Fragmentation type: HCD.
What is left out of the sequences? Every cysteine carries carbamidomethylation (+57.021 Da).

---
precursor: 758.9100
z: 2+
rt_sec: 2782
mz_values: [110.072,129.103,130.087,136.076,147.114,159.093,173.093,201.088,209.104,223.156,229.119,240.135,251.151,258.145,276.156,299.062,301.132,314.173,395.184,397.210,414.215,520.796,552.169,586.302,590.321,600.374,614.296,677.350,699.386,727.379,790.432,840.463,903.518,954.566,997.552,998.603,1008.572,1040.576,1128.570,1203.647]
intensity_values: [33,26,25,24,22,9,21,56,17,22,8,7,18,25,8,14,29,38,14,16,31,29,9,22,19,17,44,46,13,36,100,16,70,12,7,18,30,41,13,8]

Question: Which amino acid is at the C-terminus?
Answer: Lysine, symbol K.

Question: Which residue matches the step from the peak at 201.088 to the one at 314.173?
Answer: Subtraction gives 113.085, which matches the residue mass of leucine or isoleucine (L/I) (113.084).

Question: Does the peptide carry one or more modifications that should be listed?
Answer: Negative.

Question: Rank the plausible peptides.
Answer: AELYHIISSNLEK (99%)

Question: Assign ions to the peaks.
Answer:
* 110.072 = immonium H
* 129.103 = y1-H2O
* 130.087 = y1-NH3
* 136.076 = immonium Y
* 147.114 = y1
* 173.093 = a2
* 201.088 = b2
* 223.156 = int(HI-CO)
* 251.151 = int(HI)
* 258.145 = y2-H2O
* 276.156 = y2
* 301.132 = int(YH)
* 314.173 = b3
* 414.215 = int(LYH)
* 520.796 = y9^2
* 586.302 = a5
* 590.321 = y5
* 614.296 = b5
* 677.350 = y6
* 699.386 = a6
* 727.379 = b6
* 790.432 = y7
* 840.463 = b7
* 903.518 = y8
* 1040.576 = y9
* 1128.570 = b10
* 1203.647 = y10